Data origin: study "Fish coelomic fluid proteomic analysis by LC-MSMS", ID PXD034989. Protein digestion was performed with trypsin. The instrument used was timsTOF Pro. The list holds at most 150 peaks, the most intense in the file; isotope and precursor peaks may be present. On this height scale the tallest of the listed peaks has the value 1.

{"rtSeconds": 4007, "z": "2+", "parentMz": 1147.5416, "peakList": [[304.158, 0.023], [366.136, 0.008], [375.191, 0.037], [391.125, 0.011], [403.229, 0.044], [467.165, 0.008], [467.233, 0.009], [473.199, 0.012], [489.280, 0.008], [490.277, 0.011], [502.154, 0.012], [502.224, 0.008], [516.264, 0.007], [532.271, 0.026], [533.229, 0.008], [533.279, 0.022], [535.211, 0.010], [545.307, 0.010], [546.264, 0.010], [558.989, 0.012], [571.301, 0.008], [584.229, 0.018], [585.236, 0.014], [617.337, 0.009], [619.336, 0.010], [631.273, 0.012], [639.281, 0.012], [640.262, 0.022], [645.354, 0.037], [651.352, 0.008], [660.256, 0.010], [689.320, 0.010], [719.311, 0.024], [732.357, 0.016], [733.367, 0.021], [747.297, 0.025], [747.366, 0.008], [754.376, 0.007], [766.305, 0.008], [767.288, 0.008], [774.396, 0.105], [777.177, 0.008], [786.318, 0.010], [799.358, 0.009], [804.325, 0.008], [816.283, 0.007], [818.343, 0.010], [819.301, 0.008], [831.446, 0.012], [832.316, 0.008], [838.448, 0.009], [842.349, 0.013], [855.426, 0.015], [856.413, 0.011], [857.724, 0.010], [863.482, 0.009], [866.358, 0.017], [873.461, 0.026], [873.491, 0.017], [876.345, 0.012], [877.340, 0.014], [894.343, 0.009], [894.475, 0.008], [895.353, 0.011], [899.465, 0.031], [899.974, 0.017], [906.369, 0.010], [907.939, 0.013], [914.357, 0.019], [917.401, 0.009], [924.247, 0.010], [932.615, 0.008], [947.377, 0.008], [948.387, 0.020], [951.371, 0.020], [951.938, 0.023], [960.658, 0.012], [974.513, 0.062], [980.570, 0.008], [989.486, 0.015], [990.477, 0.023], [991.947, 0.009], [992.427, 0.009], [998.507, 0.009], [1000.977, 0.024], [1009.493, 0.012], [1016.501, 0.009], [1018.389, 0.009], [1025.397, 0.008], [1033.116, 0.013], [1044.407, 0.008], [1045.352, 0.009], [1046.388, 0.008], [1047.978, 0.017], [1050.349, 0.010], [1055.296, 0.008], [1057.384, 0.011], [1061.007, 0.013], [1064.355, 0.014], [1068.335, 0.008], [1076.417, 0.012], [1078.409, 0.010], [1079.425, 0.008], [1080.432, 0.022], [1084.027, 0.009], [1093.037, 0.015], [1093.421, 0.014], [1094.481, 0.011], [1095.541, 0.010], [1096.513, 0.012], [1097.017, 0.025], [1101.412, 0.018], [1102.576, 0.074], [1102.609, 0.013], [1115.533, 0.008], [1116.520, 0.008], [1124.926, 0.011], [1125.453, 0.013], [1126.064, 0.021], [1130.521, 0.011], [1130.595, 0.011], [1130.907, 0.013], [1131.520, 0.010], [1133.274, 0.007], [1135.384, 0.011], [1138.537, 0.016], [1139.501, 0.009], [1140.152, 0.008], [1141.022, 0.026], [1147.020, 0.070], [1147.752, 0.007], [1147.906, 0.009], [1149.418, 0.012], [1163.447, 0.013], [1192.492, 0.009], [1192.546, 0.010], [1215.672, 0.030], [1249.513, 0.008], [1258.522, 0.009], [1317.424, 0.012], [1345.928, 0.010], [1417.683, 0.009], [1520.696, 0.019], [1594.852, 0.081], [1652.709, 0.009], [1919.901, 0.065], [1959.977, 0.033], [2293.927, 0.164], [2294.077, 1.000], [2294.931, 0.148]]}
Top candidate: SSTVC[Carbamidomethyl]TEEGQIQTVELEVER
Conf.: 99%
Other contenders: -
Elemental formula: C93H156N26O39S | Precursor mass error: -2.5 ppm | Share of listed intensity explained: 47%
Marked peaks: 2294.077 precursor, 774.396 y6, 1102.576 y9, 1919.901 y16, 974.513 y8, 403.229 y3, 375.191 b4, 645.354 y5, 1215.672 y10, 873.461 y7, 532.271 y4, 747.297 b7-H2O, 1000.977 y17-H2O^2+, 304.158 y2, 951.938 y16-NH3^2+, 951.371 b9, 1520.696 b14, 866.358 a8, 1138.537 precursor-H2O^2+, 876.345 b8-H2O, 391.125 int C[Carbamidomethyl]TE, 535.211 b5, 894.343 b8